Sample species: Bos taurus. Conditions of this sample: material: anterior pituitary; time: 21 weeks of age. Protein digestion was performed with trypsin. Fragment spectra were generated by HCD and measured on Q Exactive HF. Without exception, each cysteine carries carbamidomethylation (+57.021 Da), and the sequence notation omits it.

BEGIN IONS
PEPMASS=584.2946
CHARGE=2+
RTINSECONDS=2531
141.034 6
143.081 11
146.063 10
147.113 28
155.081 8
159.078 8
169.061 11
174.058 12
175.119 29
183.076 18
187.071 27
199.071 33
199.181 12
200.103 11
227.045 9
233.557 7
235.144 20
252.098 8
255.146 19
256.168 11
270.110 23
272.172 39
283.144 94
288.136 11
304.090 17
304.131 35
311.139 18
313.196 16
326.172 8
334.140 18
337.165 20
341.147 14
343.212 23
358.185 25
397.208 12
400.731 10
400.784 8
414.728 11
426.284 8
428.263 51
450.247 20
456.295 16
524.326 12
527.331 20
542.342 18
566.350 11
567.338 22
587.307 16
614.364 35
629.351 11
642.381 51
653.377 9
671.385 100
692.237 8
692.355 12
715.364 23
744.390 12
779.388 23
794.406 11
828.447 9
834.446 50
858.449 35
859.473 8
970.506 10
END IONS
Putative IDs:
1. EGFYGSALAPR (0.99)
Molecular formula: C53H78N14O16
Precursor mass error: +2.2 ppm
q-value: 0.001
Neutral mass: 1166.575 Da
Annotated peaks:
175.119: y(1) +R
272.172: y(2) +P
343.212: y(3) +A
456.295: y(4) +L
527.331: y(5) +A
614.364: y(6) +S
671.385: y(7) +G
834.446: y(8) +Y
187.071: b(2) +EG
334.140: b(3) +F
255.146: y(2)-NH3
653.377: y(7)-H2O
169.061: b(2)-H2O
159.078: a(2)
256.168: internal ALA